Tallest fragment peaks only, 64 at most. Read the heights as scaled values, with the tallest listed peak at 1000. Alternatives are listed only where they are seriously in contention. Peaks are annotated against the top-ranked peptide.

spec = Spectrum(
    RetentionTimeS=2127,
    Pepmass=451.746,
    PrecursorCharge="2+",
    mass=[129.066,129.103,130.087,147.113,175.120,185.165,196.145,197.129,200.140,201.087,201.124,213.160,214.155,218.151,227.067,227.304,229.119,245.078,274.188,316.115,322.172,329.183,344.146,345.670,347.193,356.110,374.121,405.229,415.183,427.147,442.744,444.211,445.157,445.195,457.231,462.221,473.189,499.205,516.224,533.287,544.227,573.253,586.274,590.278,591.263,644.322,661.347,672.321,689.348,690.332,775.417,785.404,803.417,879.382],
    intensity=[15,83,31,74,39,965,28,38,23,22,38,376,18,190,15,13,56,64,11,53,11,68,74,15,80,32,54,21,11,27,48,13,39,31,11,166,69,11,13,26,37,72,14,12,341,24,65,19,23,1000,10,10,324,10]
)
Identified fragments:
129.103  y1-18
130.087  y1-17
147.113  y1
185.165  a2
201.087  int. AE
201.124  int. VE-28
213.160  b2
227.067  int. ED-18
229.119  int. VE
245.078  int. ED
316.115  int. EDA
329.183  y3-18
344.146  int. VED
345.670  y6^2
347.193  y3
415.183  int. VEDA
442.744  p-18^2
444.211  y4-18
445.157  int. EDAE
445.195  y4-17
457.231  int. IVED
462.221  y4
573.253  y5-18
591.263  y5
672.321  y6-18
690.332  y6
785.404  y7-18
803.417  y7
Match: VIVEDAEK [65%] / something else [35%]
Precursor neutral mass: 901.477 Da

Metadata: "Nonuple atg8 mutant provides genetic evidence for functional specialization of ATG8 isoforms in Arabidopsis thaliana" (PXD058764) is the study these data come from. The analysed material came from Arabidopsis thaliana. Recorded for this sample: strain: Col-0; material: seedlings, 7-day-old; extract: streptavidin pull-down of biotinylated proteins, on-bead trypsin digest. The proteins had been digested by trypsin. Instrument: Orbitrap Exploris 480 (fragmentation by HCD).